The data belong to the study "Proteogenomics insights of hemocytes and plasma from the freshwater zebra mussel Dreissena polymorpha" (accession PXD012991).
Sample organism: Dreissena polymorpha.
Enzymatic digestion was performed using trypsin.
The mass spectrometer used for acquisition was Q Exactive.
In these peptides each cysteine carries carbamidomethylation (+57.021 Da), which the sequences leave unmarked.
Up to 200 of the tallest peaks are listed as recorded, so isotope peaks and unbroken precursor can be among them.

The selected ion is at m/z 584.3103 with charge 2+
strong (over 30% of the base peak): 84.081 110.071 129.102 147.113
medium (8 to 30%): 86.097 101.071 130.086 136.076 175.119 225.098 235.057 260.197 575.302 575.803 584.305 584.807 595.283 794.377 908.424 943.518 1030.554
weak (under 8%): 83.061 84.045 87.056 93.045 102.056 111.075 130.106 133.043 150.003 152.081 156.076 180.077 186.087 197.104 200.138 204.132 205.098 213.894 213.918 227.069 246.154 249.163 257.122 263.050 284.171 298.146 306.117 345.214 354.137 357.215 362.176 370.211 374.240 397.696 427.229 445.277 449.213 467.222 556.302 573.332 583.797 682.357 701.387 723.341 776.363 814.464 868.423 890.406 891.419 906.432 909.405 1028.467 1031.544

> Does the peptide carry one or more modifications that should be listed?
The answer is no.

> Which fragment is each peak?
mz,ion
147.113,y1 +K
260.197,y2 +I
374.240,y3 +N
445.277,y4 +A
573.332,y5 +Q
701.387,y6 +Q
943.518,y8 +EI
1030.554,y9 +S
225.098,b2 +HS
354.137,b3 +E
467.222,b4 +I
595.283,b5 +Q
298.146,b5^2
723.341,b6 +Q
362.176,b6^2
794.377,b7 +A
397.696,b7^2
908.424,b8 +N
129.102,y1-18
130.086,y1-17
357.215,y3-17
556.302,y5-17
449.213,b4-18
776.363,b7-18
890.406,b8-18
197.104,a2
575.302,precursor-18^2
584.305,precursor^2
186.087,int. AN
257.122,int. QQ
370.211,int. IQQ
427.229,int. QANI
84.045,E-18 immonium
84.081,K-17 immonium
86.097,L/I immonium
87.056,N immonium
101.071,Q immonium
102.056,E immonium
110.071,H immonium
111.075,H immonium iso1
130.106,y1-18 iso1
575.803,precursor-18^2 iso1
584.807,precursor^2 iso1

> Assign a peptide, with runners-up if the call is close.
HSEIQQANIK
How sure: 0.99
Alternative assignments: -